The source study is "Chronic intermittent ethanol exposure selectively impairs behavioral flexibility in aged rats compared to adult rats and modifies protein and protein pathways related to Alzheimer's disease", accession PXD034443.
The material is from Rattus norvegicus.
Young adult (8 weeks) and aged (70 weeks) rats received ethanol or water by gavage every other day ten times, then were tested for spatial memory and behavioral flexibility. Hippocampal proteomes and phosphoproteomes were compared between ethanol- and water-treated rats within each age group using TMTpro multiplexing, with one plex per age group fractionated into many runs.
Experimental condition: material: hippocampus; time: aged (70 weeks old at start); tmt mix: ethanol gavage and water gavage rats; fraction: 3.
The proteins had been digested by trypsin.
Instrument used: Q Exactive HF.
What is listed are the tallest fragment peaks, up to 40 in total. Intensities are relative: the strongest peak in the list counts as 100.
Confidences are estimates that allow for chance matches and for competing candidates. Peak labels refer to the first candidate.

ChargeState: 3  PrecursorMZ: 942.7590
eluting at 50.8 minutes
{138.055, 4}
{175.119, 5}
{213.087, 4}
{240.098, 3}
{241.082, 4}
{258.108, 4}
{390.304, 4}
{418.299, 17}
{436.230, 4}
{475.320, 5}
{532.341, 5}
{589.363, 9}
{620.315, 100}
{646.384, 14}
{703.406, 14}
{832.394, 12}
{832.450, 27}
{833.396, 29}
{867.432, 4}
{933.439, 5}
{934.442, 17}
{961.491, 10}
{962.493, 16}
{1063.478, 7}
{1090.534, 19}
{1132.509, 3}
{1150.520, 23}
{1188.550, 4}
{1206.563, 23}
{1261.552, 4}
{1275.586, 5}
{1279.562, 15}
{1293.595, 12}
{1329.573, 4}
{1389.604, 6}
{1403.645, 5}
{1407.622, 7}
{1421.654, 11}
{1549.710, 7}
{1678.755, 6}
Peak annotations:
ion	m/z
y1+ +R	175.119
y4+ +GGF	436.230
y6+ +PS	620.315
y8+ +PD	832.394
y9+ +T	933.439
b1+ +[TMTpro]-I	418.299
b2+ +G	475.320
b3+ +G	532.341
b4+ +G	589.363
b5+ +G	646.384
b6+ +G	703.406
b7+ +E	832.450
b8+ +E	961.491
b9+ +E	1090.534
a1+	390.304
int(PD)	213.087
int(QE-H2O)	240.098
int(QE)	258.108
Best match: [TMTpro]-IGGGGGEEEDSQQESETPDPSGGFR (confidence 0.99)
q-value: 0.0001
Source protein: Serine/threonine-protein kinase Nek9 (Nek9, A0A8I6AQL7)
Residues whose order the peaks leave open: D10-E16, P18-D19, P20-S21, G22-F24